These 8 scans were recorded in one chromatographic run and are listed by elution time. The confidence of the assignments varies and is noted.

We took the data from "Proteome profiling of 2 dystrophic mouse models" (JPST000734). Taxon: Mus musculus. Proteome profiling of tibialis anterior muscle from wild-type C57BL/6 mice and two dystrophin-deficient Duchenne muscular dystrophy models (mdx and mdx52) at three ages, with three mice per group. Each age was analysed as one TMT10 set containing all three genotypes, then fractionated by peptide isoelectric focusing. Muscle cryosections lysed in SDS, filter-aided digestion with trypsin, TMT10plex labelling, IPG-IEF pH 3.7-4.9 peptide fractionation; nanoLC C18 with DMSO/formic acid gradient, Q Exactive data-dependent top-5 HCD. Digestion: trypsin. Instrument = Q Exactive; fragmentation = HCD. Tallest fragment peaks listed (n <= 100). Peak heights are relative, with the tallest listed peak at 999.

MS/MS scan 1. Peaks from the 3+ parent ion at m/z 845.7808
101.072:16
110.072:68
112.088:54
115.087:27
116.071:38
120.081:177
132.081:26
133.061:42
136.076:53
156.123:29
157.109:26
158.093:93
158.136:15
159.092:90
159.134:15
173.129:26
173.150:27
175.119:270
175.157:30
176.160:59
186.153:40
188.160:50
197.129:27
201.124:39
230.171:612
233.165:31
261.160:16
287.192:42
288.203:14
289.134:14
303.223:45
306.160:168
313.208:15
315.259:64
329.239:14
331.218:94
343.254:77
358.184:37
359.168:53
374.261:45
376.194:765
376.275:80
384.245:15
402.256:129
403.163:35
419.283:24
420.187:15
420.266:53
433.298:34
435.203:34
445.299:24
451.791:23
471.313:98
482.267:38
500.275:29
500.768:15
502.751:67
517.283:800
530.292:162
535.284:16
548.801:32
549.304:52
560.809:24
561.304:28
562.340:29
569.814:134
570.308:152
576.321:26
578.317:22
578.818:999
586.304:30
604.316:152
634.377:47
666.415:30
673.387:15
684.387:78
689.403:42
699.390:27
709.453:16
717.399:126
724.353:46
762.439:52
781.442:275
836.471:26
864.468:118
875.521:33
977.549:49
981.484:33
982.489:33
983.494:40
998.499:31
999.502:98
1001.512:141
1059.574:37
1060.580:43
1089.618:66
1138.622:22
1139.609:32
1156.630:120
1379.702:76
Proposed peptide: (tmt)-TAN(deam)SIFLTWDPPK(tmt)NDGGSR - 0.99
Error: +1.4 ppm | Explained intensity: 74% | Cleavages seen: 11 of 18 | Residues whose order the peaks leave open: T8-D10, P12-D15, G16-S18
Ion assignments: 175.119 (y1 +R); 376.194 (y4 +GGS); 1059.574 (y8); 530.292 (y8 2+); 1156.630 (y9 +P); 578.818 (y9 2+); 331.218 (b1 +(tmt)-T); 402.256 (b2 +A); 517.283 (b3 +N(deam)); 604.316 (b4 +S); 717.399 (b5 +I); 864.468 (b6 +F); 977.549 (b7 +L); 1379.702 (b10 +TWD); 157.109 (y1-H2O); 158.093 (y1-NH3); 358.184 (y4-H2O); 359.168 (y4-NH3); 1138.622 (y9-H2O); 1139.609 (y9-NH3); 569.814 (y9-H2O 2+); 570.308 (y9-NH3 2+); 1001.512 (y16-NH3 2+); 384.245 (b2-H2O); 586.304 (b4-H2O); 699.390 (b5-H2O); 1060.580 (b8-H2O); 303.223 (a1); 374.261 (a2); 576.321 (a4); 689.403 (a5); 836.471 (a6); 173.129 (int. SI-CO); 201.124 (int. SI); 233.165 (int. IF-CO); 261.160 (int. IF); 403.163 (int. TWD); 666.415 (int. PPK(tmt)N); 684.387 (int. PK(tmt)ND); 781.442 (int. PPK(tmt)ND); 112.088 (Imm-R-NH3); 120.081 (Imm-F); 159.092 (Imm-W); 230.171 (whole tag)

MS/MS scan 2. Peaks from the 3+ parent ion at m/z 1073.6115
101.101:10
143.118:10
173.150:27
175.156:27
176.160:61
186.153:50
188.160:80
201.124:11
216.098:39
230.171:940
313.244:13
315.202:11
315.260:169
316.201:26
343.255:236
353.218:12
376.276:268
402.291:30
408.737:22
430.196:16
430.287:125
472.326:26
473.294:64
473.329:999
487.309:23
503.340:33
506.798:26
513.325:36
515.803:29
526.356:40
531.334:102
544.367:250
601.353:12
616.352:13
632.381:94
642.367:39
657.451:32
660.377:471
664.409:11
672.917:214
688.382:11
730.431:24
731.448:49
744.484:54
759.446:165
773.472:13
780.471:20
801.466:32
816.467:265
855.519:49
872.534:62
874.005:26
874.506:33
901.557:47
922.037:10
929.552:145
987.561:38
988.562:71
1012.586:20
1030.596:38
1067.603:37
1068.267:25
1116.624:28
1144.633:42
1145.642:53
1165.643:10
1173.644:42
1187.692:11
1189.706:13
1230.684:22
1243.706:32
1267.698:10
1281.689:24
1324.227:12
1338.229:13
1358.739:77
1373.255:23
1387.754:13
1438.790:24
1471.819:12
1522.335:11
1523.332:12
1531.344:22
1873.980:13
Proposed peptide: (tmt)-ISTEVGITNVDLSTVDK(tmt)DQSIAPK(tmt) at M+1 - 0.85; else anything else - 0.15
Explained intensity: 88% | Cleavages seen: 21 of 23 | Residues whose order the peaks leave open: S13-V15
Ion assignments: 376.276 (y1 +K(tmt)); 473.329 (y2 +P); 544.367 (y3 +A); 657.451 (y4 +I); 744.484 (y5 +S); 872.534 (y6 +Q); 987.561 (y7 +D); 672.917 (y8 2+ +K(tmt)); 730.431 (y9 2+ +D); 874.005 (y12 2+ +STV); 343.255 (b1 +(tmt)-I); 430.287 (b2 +S); 531.334 (b3 +T); 660.377 (b4 +E); 759.446 (b5 +V); 816.467 (b6 +G); 929.552 (b7 +I); 1030.596 (b8 +T); 1144.633 (b9 +N); 1243.706 (b10 +V); 1358.739 (b11 +D); 1471.819 (b12 +L); 1173.644 (b18 2+); 1373.255 (b22 2+); 526.356 (y3-H2O); 855.519 (y6-NH3); 664.409 (y8-NH3 2+); 922.037 (y13-NH3 2+); 513.325 (b3-H2O); 642.367 (b4-H2O); 1012.586 (b8-H2O); 315.260 (a1); 402.291 (a2); 503.340 (a3); 632.381 (a4); 731.448 (a5); 901.557 (a7); 1067.603 (parent-NH3 3+); 201.124 (int. LS); 216.098 (int. TN); 430.196 (int. TNVD); 473.294 (int. DK(tmt)); 601.353 (int. K(tmt)DQ); 688.382 (int. K(tmt)DQS); 230.171 (whole tag); 874.506 (y12 2+ isotope); 988.562 (y7 isotope); 1145.642 (b9 isotope)

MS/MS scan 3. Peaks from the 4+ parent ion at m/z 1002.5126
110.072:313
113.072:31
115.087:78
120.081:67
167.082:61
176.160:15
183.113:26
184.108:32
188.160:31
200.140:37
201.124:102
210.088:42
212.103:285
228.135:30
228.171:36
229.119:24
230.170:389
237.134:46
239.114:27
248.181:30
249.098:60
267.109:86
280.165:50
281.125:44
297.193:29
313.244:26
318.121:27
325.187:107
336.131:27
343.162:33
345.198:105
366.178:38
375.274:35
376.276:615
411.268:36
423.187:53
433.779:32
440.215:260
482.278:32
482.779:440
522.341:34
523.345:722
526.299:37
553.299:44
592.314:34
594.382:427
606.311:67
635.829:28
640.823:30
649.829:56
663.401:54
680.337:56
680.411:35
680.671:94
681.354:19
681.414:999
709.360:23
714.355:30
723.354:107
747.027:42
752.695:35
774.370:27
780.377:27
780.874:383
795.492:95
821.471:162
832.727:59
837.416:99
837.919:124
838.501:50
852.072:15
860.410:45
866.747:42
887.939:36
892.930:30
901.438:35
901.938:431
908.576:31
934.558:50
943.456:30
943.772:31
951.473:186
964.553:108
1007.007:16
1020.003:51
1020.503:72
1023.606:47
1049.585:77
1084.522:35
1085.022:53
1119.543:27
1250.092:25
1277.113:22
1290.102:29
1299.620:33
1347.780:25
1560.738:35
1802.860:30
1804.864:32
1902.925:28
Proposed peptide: (tmt)-DK(tmt)FDSC(cam)SFDLEVHESTGTTPN(deam)IDIRSAFK(tmt) at M+2 - 0.70; else (tmt)-DK(tmt)FDSC(cam)SFDLEVHESTGTTPNIDIRSAFK(tmt) at M+3 - 0.20
Ion assignments under the best match: 376.276 (y1 +K(tmt)); 523.345 (y2 +F); 594.382 (y3 +A); 681.414 (y4 +S); 345.198 (b1 +(tmt)-D); 964.553 (b4 +K(tmt)FD); 482.779 (b4 2+); 526.299 (b5 2+ +S); 606.311 (b6 2+ +C(cam)); 649.829 (b7 2+ +S); 723.354 (b8 2+ +F); 1560.738 (b9 +D); 780.874 (b9 2+); 837.416 (b10 2+ +L); 1802.860 (b11 +E); 901.938 (b11 2+); 951.473 (b12 2+ +V); 1020.003 (b13 2+ +H); 680.337 (b13 3+); 1084.522 (b14 2+ +E); 663.401 (y4-H2O); 640.823 (b7-H2O 2+); 714.355 (b8-H2O 2+); 892.930 (b11-H2O 2+); 1299.620 (b19-NH3 2+); 201.124 (int. DL-CO); 229.119 (int. DL); 237.134 (int. VH); 239.114 (int. HE-CO); 249.098 (int. HE-H2O); 267.109 (int. HE); 366.178 (int. EVH); 110.072 (Imm-H); 120.081 (Imm-F); 230.170 (whole tag); 680.671 (b13 3+ isotope); 837.919 (b10 2+ isotope); 1020.503 (b13 2+ isotope); 1085.022 (b14 2+ isotope)

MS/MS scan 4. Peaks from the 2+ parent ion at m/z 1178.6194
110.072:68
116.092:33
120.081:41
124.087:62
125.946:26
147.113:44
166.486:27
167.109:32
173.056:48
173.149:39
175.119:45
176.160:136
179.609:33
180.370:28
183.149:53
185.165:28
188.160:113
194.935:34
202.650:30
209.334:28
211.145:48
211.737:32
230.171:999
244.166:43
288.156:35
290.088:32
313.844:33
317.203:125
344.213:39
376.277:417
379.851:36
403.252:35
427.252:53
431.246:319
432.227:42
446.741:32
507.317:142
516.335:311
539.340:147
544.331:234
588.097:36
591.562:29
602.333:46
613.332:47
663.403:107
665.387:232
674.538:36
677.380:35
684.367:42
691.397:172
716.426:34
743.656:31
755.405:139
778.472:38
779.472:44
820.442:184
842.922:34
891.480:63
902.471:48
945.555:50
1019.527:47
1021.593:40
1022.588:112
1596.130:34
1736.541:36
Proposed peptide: (tmt)-SNIFEAQEADSGVLGTMK(tmt) at M+1 - 0.99
Explained intensity: 62% | Cleavages seen: 11 of 17 | Residues whose order the peaks leave open: Q7-D10, S11-V13, G15-T16
Ion assignments: 376.277 (y1 +K(tmt)); 507.317 (y2 +M); 665.387 (y4 +GT); 778.472 (y5 +L); 1021.593 (y8 +SGV); 317.203 (b1 +(tmt)-S); 431.246 (b2 +N); 544.331 (b3 +I); 691.397 (b4 +F); 820.442 (b5 +E); 891.480 (b6 +A); 403.252 (a2); 516.335 (a3); 663.403 (a4); 120.081 (Imm-F); 230.171 (whole tag); 779.472 (y5 isotope); 1022.588 (y8 isotope)

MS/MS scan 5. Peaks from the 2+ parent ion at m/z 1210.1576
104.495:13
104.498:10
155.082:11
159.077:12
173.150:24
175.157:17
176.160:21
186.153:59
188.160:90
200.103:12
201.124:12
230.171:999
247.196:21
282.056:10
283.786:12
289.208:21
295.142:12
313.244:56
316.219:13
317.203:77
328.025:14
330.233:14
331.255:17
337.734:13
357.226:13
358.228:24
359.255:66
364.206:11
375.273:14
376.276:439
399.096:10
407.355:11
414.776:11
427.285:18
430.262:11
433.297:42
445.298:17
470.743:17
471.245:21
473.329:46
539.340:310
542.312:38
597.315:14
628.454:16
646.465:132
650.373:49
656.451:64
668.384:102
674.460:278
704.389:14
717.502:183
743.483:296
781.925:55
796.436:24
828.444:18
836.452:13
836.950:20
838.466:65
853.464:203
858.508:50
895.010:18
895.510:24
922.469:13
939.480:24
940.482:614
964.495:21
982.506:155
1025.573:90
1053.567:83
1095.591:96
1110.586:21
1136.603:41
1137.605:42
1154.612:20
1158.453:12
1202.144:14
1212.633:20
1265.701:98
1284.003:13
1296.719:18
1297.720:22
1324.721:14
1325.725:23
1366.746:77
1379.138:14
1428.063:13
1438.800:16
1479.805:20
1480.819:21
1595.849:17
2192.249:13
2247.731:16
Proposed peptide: (tmt)-SK(tmt)C(triox)DITGLIEGQEYK(tmt) - 0.90
Error: +3.5 ppm | Explained intensity: 69% | Cleavages seen: 12 of 14 | Residues whose order the peaks leave open: C3-D4, G7-L8
Ion assignments: 376.276 (y1 +K(tmt)); 539.340 (y2 +Y); 668.384 (y3 +E); 796.436 (y4 +Q); 853.464 (y5 +G); 982.506 (y6 +E); 1095.591 (y7 +I); 1265.701 (y9 +GL); 1366.746 (y10 +T); 317.203 (b1 +(tmt)-S); 674.460 (b2 +K(tmt)); 940.482 (b4 +C(triox)D); 1053.567 (b5 +I); 1154.612 (b6 +T); 1324.721 (b8 +GL); 650.373 (y3-H2O); 964.495 (y6-H2O); 656.451 (b2-H2O); 922.469 (b4-H2O); 1136.603 (b6-H2O); 597.315 (b7-H2O 2+); 289.208 (a1); 646.465 (a2); 1025.573 (a5); 1296.719 (a8); 159.077 (int. TG); 230.171 (whole tag); 1137.605 (b6-H2O isotope); 1297.720 (a8 isotope); 1325.725 (b8 isotope)

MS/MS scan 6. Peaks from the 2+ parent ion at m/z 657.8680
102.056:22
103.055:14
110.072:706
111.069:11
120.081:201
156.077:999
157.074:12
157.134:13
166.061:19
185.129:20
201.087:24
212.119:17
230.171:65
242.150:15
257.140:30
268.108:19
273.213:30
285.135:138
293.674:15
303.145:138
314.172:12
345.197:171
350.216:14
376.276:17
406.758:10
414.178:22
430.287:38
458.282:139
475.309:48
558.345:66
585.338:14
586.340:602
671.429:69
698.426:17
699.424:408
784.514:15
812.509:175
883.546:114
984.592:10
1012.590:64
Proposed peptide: (tmt)-DLQILAEFH - 0.99
Error: +2.4 ppm | Explained intensity: 94% | Cleavages seen: 8 of 8 | Cleavage: one end was not made by the enzyme | Residues whose order the peaks leave open: none
Ion assignments: 156.077 (y1 +H); 303.145 (y2 +F); 345.197 (b1 +(tmt)-D); 458.282 (b2 +L); 586.340 (b3 +Q); 699.424 (b4 +I); 812.509 (b5 +L); 883.546 (b6 +A); 1012.590 (b7 +E); 285.135 (y2-H2O); 414.178 (y3-H2O); 430.287 (a2); 558.345 (a3); 671.429 (a4); 784.514 (a5); 984.592 (a7); 157.134 (int. LA-CO); 185.129 (int. LA); 201.087 (int. AE); 242.150 (int. LQ); 314.172 (int. LAE); 102.056 (Imm-E); 110.072 (Imm-H); 120.081 (Imm-F); 230.171 (whole tag)

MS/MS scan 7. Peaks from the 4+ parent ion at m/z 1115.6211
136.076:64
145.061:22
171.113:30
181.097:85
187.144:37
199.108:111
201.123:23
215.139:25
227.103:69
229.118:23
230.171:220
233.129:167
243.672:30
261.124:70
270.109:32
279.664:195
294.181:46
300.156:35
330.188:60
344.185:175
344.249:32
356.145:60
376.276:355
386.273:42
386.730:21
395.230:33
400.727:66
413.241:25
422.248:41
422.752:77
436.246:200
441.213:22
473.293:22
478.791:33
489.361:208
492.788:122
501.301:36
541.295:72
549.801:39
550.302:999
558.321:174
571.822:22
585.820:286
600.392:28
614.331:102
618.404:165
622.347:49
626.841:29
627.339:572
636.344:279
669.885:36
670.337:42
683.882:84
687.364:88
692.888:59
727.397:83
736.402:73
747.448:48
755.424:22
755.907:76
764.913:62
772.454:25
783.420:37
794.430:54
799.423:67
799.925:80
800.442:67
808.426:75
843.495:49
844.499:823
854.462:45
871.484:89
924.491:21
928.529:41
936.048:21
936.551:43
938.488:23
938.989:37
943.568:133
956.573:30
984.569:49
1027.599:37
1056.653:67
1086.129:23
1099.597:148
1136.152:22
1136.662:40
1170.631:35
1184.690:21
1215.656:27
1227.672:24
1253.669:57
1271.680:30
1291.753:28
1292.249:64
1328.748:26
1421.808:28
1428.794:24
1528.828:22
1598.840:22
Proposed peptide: (tmt)-RGDEIALDATISGSPYPTITWIK(tmt)DENVIVPEEIK(tmt) at M+2 - 0.99
Explained intensity: 89% | Cleavages seen: 23 of 33 | Residues whose order the peaks leave open: G2-D3, P15-Y16, P17-I19, T20-I22, K23-V27
Ion assignments: 376.276 (y1 +K(tmt)); 489.361 (y2 +I); 618.404 (y3 +E); 747.448 (y4 +E); 844.499 (y5 +P); 422.752 (y5 2+); 943.568 (y6 +V); 1056.653 (y7 +I); 936.048 (y12 2+); 1136.152 (y15 2+ +TWI); 1291.753 (y18 2+ +PTI); 1421.808 (y20 2+ +PY); 386.273 (b1 +(tmt)-R); 558.321 (b3 +GD); 279.664 (b3 2+); 687.364 (b4 +E); 344.185 (b4 2+); 800.442 (b5 +I); 400.727 (b5 2+); 871.484 (b6 +A); 436.246 (b6 2+); 984.569 (b7 +L); 492.788 (b7 2+); 1099.597 (b8 +D); 550.302 (b8 2+); 1170.631 (b9 +A); 585.820 (b9 2+); 1271.680 (b10 +T); 636.344 (b10 2+); 692.888 (b11 2+ +I); 736.402 (b12 2+ +S); 1528.828 (b13 +G); 764.913 (b13 2+); 808.426 (b14 2+ +S); 938.488 (b16 2+ +PY); 600.392 (y3-H2O); 541.295 (b3-NH3); 670.337 (b4-NH3); 783.420 (b5-NH3); 854.462 (b6-NH3); 1253.669 (b10-H2O); 627.339 (b10-H2O 2+); 683.882 (b11-H2O 2+); 727.397 (b12-H2O 2+); 755.907 (b13-H2O 2+); 799.423 (b14-H2O 2+); 772.454 (a5); 843.495 (a6); 956.573 (a7); 145.061 (int. SG); 171.113 (int. PT-CO); 181.097 (int. PT-H2O); 187.144 (int. TI-CO); 199.108 (int. PT); 201.123 (int. IS); 215.139 (int. TI); 227.103 (int. PE); 229.118 (int. LD); 233.129 (int. PY-CO); 261.124 (int. PY); 300.156 (int. ALD); 356.145 (int. PEE); 413.241 (int. IALD); 473.293 (int. K(tmt)D); 136.076 (Imm-Y); 230.171 (whole tag); 799.925 (b14-H2O 2+ isotope); 936.551 (y12 2+ isotope); 938.989 (b16 2+ isotope); 1136.662 (y15 2+ isotope); 1292.249 (y18 2+ isotope)

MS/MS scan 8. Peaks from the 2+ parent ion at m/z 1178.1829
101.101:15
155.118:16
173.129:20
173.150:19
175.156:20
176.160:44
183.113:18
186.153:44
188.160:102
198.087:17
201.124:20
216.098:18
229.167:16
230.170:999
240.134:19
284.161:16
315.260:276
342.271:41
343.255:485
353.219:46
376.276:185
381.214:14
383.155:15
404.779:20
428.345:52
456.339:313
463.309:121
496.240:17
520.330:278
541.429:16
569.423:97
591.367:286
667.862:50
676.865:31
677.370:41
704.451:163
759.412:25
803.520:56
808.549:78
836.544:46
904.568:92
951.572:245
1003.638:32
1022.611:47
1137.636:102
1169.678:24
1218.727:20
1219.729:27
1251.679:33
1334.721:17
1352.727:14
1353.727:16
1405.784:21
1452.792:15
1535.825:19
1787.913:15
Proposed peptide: (tmt)-IILD(-h2o)GLDADNTVTVIAGSK(tmt) - 0.85; else anything else - 0.15
Error: +2.1 ppm | Explained intensity: 87% | Cleavages seen: 16 of 18 | Residues whose order the peaks leave open: D4-L6
Ion assignments: 376.276 (y1 +K(tmt)); 463.309 (y2 +S); 520.330 (y3 +G); 591.367 (y4 +A); 704.451 (y5 +I); 803.520 (y6 +V); 904.568 (y7 +T); 1003.638 (y8 +V); 1218.727 (y10 +NT); 343.255 (b1 +(tmt)-I); 456.339 (b2 +I); 569.423 (b3 +L); 836.544 (b6 +D(-h2o)GL); 951.572 (b7 +D); 1022.611 (b8 +A); 1137.636 (b9 +D); 1251.679 (b10 +N); 1352.727 (b11 +T); 1334.721 (b11-H2O); 1535.825 (b13-NH3); 315.260 (a1); 428.345 (a2); 541.429 (a3); 808.549 (a6); 1169.678 (parent-NH3 2+); 173.129 (int. TV-CO); 183.113 (int. TV-H2O); 198.087 (int. NT-H2O); 201.124 (int. TV); 216.098 (int. NT); 381.214 (int. ILD(-h2o)G); 383.155 (int. D(-h2o)GLD); 230.170 (whole tag); 1219.729 (y10 isotope); 1353.727 (b11 isotope)